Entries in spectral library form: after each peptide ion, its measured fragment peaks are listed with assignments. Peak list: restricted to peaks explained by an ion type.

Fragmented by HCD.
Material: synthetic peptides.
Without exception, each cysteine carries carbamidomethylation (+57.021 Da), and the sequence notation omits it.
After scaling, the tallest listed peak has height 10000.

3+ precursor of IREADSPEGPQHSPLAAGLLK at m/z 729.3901
-----
110.071 / 8877 "imm. H"
127.086 / 854 "b2-NH3++"
129.102 / 9751 "y1-H2O"
130.086 / 4917 "y1-NH3"
147.113 / 6938 "y1"
155.081 / 1434 "internal GP"
183.149 / 2542 "internal PL-CO"
211.144 / 1951 "internal PL"
225.099 / 1517 "internal HS"
226.120 / 1740 "internal PQ"
227.102 / 1100 "internal PE"
253.166 / 1829 "b2-NH3"
260.197 / 3875 "y2"
270.190 / 821 "b2"
282.180 / 1554 "internal PLA"
298.176 / 969 "internal SPL"
410.241 / 1398 "internal PLAAG"
430.303 / 1621 "y4"
501.339 / 1398 "y5"
523.322 / 1038 "internal PLAAGL"
572.376 / 1621 "y6"
585.299 / 10000 "b5"
654.318 / 996 "b6-H2O"
659.312 / 3142 "b12++"
672.327 / 4441 "b6"
693.825 / 2166 "b13-H2O++"
702.828 / 6182 "b13++"
742.347 / 1414 "b14-H2O++"
751.358 / 2322 "b14++"
782.515 / 3652 "y8"
798.889 / 848 "b15-H2O++"
807.894 / 2944 "b15++"
834.406 / 974 "b16-H2O++"
843.408 / 2030 "b16++"
869.549 / 2632 "y9"
870.420 / 3086 "b17-NH3++"
898.428 / 5884 "b8"
907.441 / 1565 "b18++"
927.448 / 1160 "a9"
955.449 / 5430 "b9"
1152.567 / 3689 "a11"
1180.559 / 5176 "b11"
-----
Confidence in the match: 99%

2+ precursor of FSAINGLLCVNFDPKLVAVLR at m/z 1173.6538
-----
120.080 / 616 "imm. F"
175.119 / 1044 "y1"
217.097 / 1252 "b2-H2O"
226.154 / 482 "internal PK"
235.109 / 306 "b2"
274.120 / 256 "internal LC"
284.196 / 281 "internal GLL"
285.155 / 1158 "internal ING"
288.134 / 2217 "b3-H2O"
306.144 / 555 "b3"
356.193 / 287 "internal AING"
370.243 / 206 "y3-NH3"
387.271 / 265 "y3"
398.241 / 283 "internal INGL"
438.307 / 245 "internal PKLV"
458.309 / 766 "y4"
488.252 / 213 "internal FDPK"
557.378 / 566 "y5"
573.266 / 695 "b6-NH3"
608.416 / 383 "internal PKLVAV"
670.465 / 257 "y6"
686.358 / 197 "b7-NH3"
878.594 / 938 "y8-NH3"
895.607 / 10000 "y8"
1010.645 / 457 "y9"
1157.705 / 467 "y10"
1254.725 / 362 "y11-NH3"
1271.745 / 1088 "y11"
1370.821 / 807 "y12"
1530.842 / 1240 "y13"
1643.942 / 496 "y14"
1757.047 / 229 "y15"
1814.036 / 340 "y16"
-----
Confidence in the match: 99%

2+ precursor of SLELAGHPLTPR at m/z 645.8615
-----
110.071 / 706 "imm. H"
167.093 / 221 "internal GH-CO"
173.128 / 3977 "a2"
175.119 / 320 "y1"
195.088 / 335 "internal GH"
201.123 / 3958 "b2"
215.139 / 334 "internal LT"
243.134 / 602 "internal LE"
255.145 / 379 "y2-NH3"
266.124 / 332 "internal AGH"
272.172 / 1548 "y2"
302.171 / 153 "a3"
312.156 / 224 "b3-H2O"
314.172 / 172 "internal ELA"
330.166 / 4568 "b3"
351.707 / 226 "y6-H2O++"
360.711 / 885 "y6++"
373.219 / 865 "y3"
379.209 / 286 "internal LAGH"
389.222 / 528 "y7++"
415.255 / 234 "a4"
424.740 / 1157 "y8++"
443.250 / 974 "b4"
481.283 / 2058 "y9++"
486.299 / 509 "y4"
496.278 / 219 "b5-H2O"
514.289 / 363 "b5"
536.798 / 905 "y10-H2O++"
545.804 / 2300 "y10++"
553.299 / 273 "b6-H2O"
565.345 / 189 "y5-H2O"
566.330 / 262 "y5-NH3"
571.308 / 300 "b6"
583.356 / 10000 "y5"
602.346 / 481 "y11++"
636.856 / 586 "p-H2O++"
680.373 / 1741 "a7"
690.360 / 257 "b7-H2O"
708.368 / 1536 "b7"
720.415 / 1843 "y6"
777.437 / 5962 "y7"
848.474 / 5542 "y8"
918.503 / 291 "b9"
961.557 / 2344 "y9"
1001.541 / 262 "b10-H2O"
1019.555 / 258 "b10"
1072.594 / 186 "y10-H2O"
1090.600 / 1786 "y10"
-----
Confidence in the match: 99%

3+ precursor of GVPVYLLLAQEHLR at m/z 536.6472
-----
129.102 / 1895 "a2"
136.075 / 410 "imm. Y"
157.096 / 459 "b2"
175.118 / 368 "y1"
288.200 / 246 "y2"
360.192 / 634 "internal PVY"
377.204 / 334 "y6++"
390.236 / 313 "internal YLL"
425.257 / 269 "y3"
433.746 / 424 "y7++"
473.275 / 393 "internal PVYL"
484.617 / 10000 "y12+++"
490.289 / 861 "y8++"
546.830 / 938 "y9++"
554.302 / 461 "y4"
586.358 / 626 "internal PVYLL"
628.361 / 3733 "y10++"
677.897 / 671 "y11++"
682.361 / 700 "y5"
726.422 / 1742 "y12++"
753.399 / 1203 "y6"
866.481 / 723 "y7"
979.559 / 439 "y8"
-----
Confidence in the match: 99%